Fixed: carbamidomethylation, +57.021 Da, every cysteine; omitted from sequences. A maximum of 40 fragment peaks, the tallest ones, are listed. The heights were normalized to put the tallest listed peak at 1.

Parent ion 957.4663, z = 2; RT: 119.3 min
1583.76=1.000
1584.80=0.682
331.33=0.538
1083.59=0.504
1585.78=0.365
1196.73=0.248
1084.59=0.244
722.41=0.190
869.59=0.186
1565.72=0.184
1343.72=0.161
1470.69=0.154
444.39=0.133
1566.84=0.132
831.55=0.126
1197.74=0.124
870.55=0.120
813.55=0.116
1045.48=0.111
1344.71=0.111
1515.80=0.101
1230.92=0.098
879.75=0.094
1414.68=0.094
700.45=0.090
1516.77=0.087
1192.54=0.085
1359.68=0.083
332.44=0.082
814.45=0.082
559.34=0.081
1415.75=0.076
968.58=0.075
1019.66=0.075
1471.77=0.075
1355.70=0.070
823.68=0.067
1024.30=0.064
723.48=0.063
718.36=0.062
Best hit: GVLETAM[+15.9949]LDVM[+15.9949]YDIPSK
Match confidence: 99%
Modifications: oxidation on M7 and oxidation on M11 | Formula: C83H136N18O29S2 | Monoisotopic mass: 1912.9162 Da | Error: +1.0 ppm | Intensity explained: 87% | Source protein: ATP-dependent Clp protease ATP-binding subunit ClpX (clpX, Q6MH12) | Protein's organism: Bdellovibrio bacteriovorus | Neutral mass: 1912.918 Da | Residues the ladder does not order: G1-V2, L3-E4, P15-K17
Ion assignments:
mz,ion
331.33,y3
444.39,y4
559.34,y5
722.41,y6
869.59,y7
968.58,y8
1083.59,y9
1196.73,y10
1343.72,y11
1414.68,y12
1515.80,y13
879.75,y15++
718.36,b7
831.55,b8
1045.48,b10
1192.54,b11
1355.70,b12
1470.69,b13
1583.76,b14
700.45,b7-H2O
813.55,b8-H2O
1565.72,b14-H2O
723.48,y6 isotope
870.55,y7 isotope
1084.59,y9 isotope
1197.74,y10 isotope
1344.71,y11 isotope
1415.75,y12 isotope
1471.77,b13 isotope
1516.77,y13 isotope
1566.84,b14-H2O isotope
1584.80,b14 isotope

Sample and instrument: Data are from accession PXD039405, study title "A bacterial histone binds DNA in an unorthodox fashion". Recorded for this sample: organism: Bdellovibrio bacteriovorus; material: cells; extract: sucrose gradient top fraction (soluble cytosolic proteins); method: LTQ Orbitrap Velos, CID, 120 min stepped gradient. Protein digestion was performed with trypsin. Fragmentation was carried out by CID. Low-resolution MS/MS; allow 0.5 m/z on fragment masses.